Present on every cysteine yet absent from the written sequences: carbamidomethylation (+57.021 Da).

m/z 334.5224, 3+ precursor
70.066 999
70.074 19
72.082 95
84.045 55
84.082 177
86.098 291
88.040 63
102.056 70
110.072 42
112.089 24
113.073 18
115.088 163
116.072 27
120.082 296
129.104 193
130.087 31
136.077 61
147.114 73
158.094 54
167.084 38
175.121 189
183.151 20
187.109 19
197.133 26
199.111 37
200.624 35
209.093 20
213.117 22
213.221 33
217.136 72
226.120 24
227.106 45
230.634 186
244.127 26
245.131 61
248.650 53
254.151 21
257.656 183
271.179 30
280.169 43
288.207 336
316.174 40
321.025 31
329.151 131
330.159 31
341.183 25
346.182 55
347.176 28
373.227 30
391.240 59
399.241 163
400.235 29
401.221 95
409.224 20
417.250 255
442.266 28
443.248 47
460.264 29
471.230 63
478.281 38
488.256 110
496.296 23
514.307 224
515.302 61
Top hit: DKPFPELR, near certain, 98%
Modifications: none
Explained intensity: 67%
Cleavages seen: 5 of 7
Protein match: NEDD8-activating enzyme E1 regulatory subunit (NAE1, Q13564)
Location: 186-193
Protein's organism: Homo sapiens
Neutral mass: 1000.545 Da
Peptide ends: one end was not made by the enzyme
Stretches of unproven order: D1-P3
Peaks accounted for:
175.12	y1 +R
288.21	y2 +L
417.25	y3 +E
514.31	y4 +P
257.66	y4++
341.18	b3 +DKP
488.26	b4 +F
158.09	y1-NH3
271.18	y2-NH3
399.24	y3-H2O
496.30	y4-H2O
248.65	y4-H2O++
226.12	b2-H2O
227.11	b2-NH3
471.23	b4-NH3
88.04	a1
460.26	a4
217.14	PF-CO internal
245.13	PF internal
373.23	KPF internal
70.07	imm P
84.05	imm E-H2O
84.08	imm K-NH3
86.10	imm L/I
102.06	imm E
112.09	imm R-NH3
120.08	imm F

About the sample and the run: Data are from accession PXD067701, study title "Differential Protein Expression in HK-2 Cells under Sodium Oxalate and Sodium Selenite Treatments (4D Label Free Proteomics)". Species: Homo sapiens. Conditions of this sample: strain: HK-2; material: cells; treatment: sodium oxalate. The enzyme used for digestion was trypsin. Acquired on Q Exactive with HCD.